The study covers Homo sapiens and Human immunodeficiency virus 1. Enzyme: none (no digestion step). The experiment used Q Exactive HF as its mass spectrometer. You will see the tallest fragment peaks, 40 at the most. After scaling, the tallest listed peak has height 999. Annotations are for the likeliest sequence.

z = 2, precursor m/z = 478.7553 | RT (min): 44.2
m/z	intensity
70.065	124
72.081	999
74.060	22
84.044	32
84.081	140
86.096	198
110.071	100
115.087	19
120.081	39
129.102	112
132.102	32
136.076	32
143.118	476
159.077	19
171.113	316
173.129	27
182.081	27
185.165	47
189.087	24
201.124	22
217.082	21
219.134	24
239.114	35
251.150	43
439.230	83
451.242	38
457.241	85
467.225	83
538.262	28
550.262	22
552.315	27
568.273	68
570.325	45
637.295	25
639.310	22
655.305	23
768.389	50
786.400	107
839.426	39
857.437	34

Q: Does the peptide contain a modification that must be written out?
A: No modification to report.

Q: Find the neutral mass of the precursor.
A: The m/z less the proton mass (1.00728), all multiplied by 2, is 955.496 Da.

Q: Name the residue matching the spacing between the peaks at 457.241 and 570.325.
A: For a gap of 113.084, the match is leucine or isoleucine (L/I), with residue mass 113.084.

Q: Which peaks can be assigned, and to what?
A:
mz,ion
132.102,y1+ +L
219.134,y2+ +S
457.241,y4+ +HT
570.325,y5+ +L
786.400,y7+ +SE
857.437,y8+ +A
171.113,b2+ +VA
201.124,y2-H2O+
439.230,y4-H2O+
552.315,y5-H2O+
768.389,y7-H2O+
839.426,y8-H2O+
143.118,a2+
159.077,AS internal
189.087,TS internal
217.082,SE internal
239.114,HT internal
251.150,LH internal
467.225,SELH internal
72.081,imm(V)
74.060,imm(T)
84.044,imm(E-H2O)
86.096,imm(L/I)
110.071,imm(H)

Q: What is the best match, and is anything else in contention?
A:
1) VASELHTSL - 99%

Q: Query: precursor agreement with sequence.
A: m/z (calc) = 478.7560; error = -1.5 ppm.

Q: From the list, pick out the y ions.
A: y1, y2, y4, y5, y7 and y8.